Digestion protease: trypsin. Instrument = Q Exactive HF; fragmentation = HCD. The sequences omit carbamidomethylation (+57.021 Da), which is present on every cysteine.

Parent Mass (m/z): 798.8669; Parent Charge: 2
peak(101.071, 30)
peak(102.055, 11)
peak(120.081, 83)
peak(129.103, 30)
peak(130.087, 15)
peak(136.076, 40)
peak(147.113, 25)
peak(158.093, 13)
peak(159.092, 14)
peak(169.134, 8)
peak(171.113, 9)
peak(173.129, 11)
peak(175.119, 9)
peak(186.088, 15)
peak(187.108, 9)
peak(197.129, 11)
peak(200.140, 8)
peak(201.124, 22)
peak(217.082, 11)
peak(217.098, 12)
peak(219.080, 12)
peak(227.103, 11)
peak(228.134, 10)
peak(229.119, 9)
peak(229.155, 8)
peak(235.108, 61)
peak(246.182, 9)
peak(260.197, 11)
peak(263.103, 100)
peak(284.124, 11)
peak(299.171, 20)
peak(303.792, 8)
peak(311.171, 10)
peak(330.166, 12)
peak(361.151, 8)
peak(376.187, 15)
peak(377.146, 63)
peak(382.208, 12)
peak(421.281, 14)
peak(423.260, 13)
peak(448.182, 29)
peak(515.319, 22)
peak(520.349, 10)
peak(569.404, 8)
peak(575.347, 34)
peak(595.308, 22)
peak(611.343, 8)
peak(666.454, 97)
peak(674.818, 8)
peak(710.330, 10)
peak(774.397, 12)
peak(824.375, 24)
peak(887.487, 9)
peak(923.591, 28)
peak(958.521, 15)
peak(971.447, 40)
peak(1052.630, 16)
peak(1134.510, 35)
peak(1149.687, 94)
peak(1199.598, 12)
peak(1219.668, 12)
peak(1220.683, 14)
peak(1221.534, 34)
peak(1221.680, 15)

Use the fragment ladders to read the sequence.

The 2+ precursor ion, m/z 798.8669, has neutral mass 1595.719 Da.

y series, read from the C-terminus, starting from water plus a proton (19.018):
y1 147.113: +128.095 = K
y2 260.197: +113.084 = L/I
y3 423.260: +163.063 = Y
y5 595.308: +172.048 = a mass that would fit D + G
y6 710.330: +115.022 = D
y7 824.375: +114.045 = N
y8 971.447: +147.072 = F
y9 1134.510: +163.063 = Y
y10 1221.534: +87.024 = S
Remaining mass between the last y ion and MH+: 375.19 = residues left unassigned

The b series goes from the N-terminus, and its starting value is a proton (1.007):
b2 263.103: +262.096 = a mass that would fit D + F, or M + M
b3 376.187: +113.084 = L/I

So far the sequence reads [262.096 Da]LSYFND[172.048 Da]YLK, with masses in place of the unread parts. Any L could be I.

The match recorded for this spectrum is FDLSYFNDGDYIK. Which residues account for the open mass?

262.096 = FD (calculated 262.095)
172.048 = GD (calculated 172.048)
The whole peptide comes to 1595.714 Da, against 1595.719 measured.

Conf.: 0.99
Peak annotations: immonium F 120.081, y1-H2O 129.103, y1-NH3 130.087, immonium Y 136.076, y1 147.113, a2 235.108, y2 260.197, b2 263.103, b3 376.187, internal FND 377.146, y3 423.260, y5 595.308, y6 710.330, y7 824.375, y8 971.447, y9 1134.510, y10 1221.534